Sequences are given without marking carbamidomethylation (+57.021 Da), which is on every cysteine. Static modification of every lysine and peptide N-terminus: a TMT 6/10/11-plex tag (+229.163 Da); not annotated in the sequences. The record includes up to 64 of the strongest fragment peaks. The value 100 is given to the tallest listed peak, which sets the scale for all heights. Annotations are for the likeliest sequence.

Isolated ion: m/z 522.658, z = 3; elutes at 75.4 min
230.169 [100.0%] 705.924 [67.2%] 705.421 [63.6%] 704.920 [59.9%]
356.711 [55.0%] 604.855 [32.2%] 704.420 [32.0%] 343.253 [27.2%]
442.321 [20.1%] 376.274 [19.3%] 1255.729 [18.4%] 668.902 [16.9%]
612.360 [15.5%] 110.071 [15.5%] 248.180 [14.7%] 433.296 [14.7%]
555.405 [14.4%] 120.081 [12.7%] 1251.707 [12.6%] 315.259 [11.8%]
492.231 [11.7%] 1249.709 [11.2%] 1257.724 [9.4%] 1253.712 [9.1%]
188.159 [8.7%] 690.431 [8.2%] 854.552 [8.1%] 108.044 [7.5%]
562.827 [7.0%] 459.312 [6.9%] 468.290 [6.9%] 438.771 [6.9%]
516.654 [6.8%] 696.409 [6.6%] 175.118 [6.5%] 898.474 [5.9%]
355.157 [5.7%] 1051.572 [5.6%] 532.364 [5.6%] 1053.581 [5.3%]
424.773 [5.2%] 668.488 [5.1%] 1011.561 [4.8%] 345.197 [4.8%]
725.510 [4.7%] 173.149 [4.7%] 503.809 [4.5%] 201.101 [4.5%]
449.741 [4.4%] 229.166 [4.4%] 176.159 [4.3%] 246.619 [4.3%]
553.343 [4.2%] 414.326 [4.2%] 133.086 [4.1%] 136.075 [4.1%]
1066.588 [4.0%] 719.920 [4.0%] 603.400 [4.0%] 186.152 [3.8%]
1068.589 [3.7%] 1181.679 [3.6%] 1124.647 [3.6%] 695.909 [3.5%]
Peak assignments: 376.274 (y1 +K), 433.296 (y2 +G), 532.364 (y3 +V), 603.400 (y4 +A), 690.431 (y5 +S), 898.474 (y7 +GE[Cation:Na]), 449.741 (y7^2), 1011.561 (y8 +L), 1124.647 (y9 +L), 562.827 (y9^2), 612.360 (y10^2 +V), 343.253 (b1 +L), 442.321 (b2 +V), 555.405 (b3 +L), 668.488 (b4 +L), 725.510 (b5 +G), 315.259 (a1), 414.326 (a2), 516.654 (prec-H2O^3), 230.169 (intact tag)
Leading candidate: LVLLGESAVGK + a sodium ion in place of a proton (+21.982 Da) (site open)
Chance of being right: 90%
Close rivals: none

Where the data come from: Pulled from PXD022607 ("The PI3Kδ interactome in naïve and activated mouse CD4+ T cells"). The sample under study is from Mus musculus. Sample details: material: CD4+ T cell blasts; extract: streptavidin affinity purification; mixed: p110δ-AviTag vs control pull-down, unstimulated vs TCR-stimulated. Peptides were produced with trypsin as the protease. The instrument in this experiment was Q Exactive Plus; ions were fragmented by HCD.